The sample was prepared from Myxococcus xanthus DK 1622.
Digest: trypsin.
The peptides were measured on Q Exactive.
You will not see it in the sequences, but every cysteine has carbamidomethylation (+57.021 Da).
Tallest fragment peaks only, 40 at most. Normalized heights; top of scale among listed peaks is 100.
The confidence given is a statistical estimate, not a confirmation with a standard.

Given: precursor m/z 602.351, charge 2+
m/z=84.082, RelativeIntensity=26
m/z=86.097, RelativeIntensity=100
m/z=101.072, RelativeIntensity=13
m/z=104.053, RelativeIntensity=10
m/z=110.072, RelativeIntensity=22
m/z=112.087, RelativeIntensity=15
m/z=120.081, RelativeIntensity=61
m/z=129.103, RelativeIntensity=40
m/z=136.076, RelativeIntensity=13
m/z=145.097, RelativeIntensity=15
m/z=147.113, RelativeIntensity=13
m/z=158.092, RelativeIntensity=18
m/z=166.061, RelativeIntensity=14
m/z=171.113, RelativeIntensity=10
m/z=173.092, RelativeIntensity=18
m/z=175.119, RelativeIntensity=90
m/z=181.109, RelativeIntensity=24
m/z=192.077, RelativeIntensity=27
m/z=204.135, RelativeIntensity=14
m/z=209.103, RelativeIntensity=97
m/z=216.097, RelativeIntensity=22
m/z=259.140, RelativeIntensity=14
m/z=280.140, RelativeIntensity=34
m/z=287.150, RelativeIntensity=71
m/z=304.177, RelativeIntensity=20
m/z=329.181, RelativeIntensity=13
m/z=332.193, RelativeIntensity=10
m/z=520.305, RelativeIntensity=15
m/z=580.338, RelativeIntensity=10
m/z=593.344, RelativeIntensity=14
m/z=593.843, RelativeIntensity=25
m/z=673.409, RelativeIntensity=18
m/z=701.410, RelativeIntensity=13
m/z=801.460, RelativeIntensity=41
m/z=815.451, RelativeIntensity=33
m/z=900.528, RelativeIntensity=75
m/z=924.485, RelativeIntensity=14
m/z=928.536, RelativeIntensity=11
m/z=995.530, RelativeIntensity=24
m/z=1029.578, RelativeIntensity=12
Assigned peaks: y1 +R (175.119) | y8 (801.460) | y9 +V (900.528) | b2 +FR (304.177) | b7 (701.410) | b8 +N (815.451) | b9 +I (928.536) | b10 +T (1029.578) | y1-NH3 (158.092) | y2-NH3 (259.140) | y10-NH3++ (520.305) | b2-NH3 (287.150) | precursor-H2O++ (593.344) | precursor-NH3++ (593.843) | internal GL (171.113) | internal NIT (329.181) | imm. L/I (86.097) | imm. R-NH3 (112.087) | imm. F (120.081)
Putative peptide: FRVGAGLNITR [very high, 99%]
PTMs: none
Elemental formula: C53H90N18O14
Calculated monoisotopic mass: 1202.6884 Da
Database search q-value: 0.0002
Protein: Outer membrane protein P1 (MXAN_7040, Q1CWS0)
Location: 153-163
Species: Myxococcus xanthus
Neutral mass: 1202.687 Da